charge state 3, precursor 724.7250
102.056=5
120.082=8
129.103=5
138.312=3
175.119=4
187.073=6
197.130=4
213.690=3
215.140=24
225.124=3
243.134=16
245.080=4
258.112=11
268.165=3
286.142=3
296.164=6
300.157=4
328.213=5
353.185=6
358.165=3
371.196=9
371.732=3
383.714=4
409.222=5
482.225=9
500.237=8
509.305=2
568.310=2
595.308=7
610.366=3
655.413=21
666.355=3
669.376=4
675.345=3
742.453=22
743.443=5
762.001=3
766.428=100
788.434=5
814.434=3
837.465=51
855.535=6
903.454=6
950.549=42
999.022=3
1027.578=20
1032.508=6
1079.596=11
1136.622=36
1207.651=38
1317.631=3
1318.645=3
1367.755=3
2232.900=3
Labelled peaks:
| m/z | ion |
|---|---|
| 742.453 | y7 |
| 655.413 | y6 |
| 1027.578 | y10 |
| 120.082 | imm F |
| 903.454 | b9 |
| 855.535 | y8 |
| 1032.508 | b10 |
| 102.056 | imm E |
| 328.213 | y6 2+ |
| 129.103 | y1-H2O |
| 788.434 | b8 |
| 1318.645 | b13 isotope |
| 1317.631 | b13 |
| 675.345 | b7 |
| 814.434 | y15-NH3 2+ |
| 371.732 | y7 2+ |
Peptide: AQGGTLFLDEIGDISPALQVK
Confidence in the match: strong, 90%
Lower-ranked matches: none
Modifications: none; Calculated mass: 2171.1474 Da; Precursor error: +2.7 ppm; Explained intensity: 22%; Bond coverage: 8 of 20; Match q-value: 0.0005; From protein: PAS domain S-box-containing protein (SAMN02745219_02670, A0A1M6JQM9); Stretches of unproven order: A1-F7, G12-D13, P16-K21

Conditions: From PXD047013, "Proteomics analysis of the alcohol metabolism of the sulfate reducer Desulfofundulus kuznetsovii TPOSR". The biological source of the sample is Desulfofundulus sp. TPOSR. Sample details: strain: TPOSR (DSM 110707); genome: GCF_011393055.1; material: cells; treatment: lactate (20 mM) as electron donor; time: mid-exponential phase. The protease here was trypsin. Instrument and fragmentation method: Orbitrap Exploris 480, HCD.